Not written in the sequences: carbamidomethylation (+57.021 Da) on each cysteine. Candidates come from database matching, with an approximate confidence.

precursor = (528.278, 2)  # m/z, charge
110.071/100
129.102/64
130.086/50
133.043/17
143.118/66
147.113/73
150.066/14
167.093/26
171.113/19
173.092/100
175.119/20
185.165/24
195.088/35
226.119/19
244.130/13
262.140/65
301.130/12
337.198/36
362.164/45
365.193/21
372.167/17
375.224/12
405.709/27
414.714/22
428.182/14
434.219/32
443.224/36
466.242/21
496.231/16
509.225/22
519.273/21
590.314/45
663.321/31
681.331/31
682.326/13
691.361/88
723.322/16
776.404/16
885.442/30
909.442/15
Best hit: GLGHTGGTIDK - 0.75 / GLGHTGGTLDK - 0.20
These differ only by I and L, which have the same mass.
Ions assigned for the leading candidate: 110.071 = immonium H | 691.361 = y7+ | 147.113 = y1+ | 143.118 = a2+ | 262.140 = y2+ | 129.102 = y1-H2O+ | 130.086 = y1-NH3+ | 590.314 = y6+ | 337.198 = a4+ | 443.224 = y9++ | 195.088 = int GH | 434.219 = y9-H2O++ | 681.331 = b8+ | 663.321 = b8-H2O+ | 885.442 = y9+ | 405.709 = y8-H2O++ | 167.093 = int GH-CO | 414.714 = y8++ | 519.273 = parent-H2O++ | 365.193 = b4+ | 466.242 = b5+ | 171.113 = b2+ | 776.404 = b9-H2O+ | 909.442 = b10+ | 244.130 = y2-H2O+ | 375.224 = y3+

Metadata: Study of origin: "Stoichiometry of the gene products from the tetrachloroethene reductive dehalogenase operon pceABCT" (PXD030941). The sample originates from Dehalobacter restrictus. The protease here was trypsin. Instrument: Orbitrap Exploris 480 (fragmentation by HCD).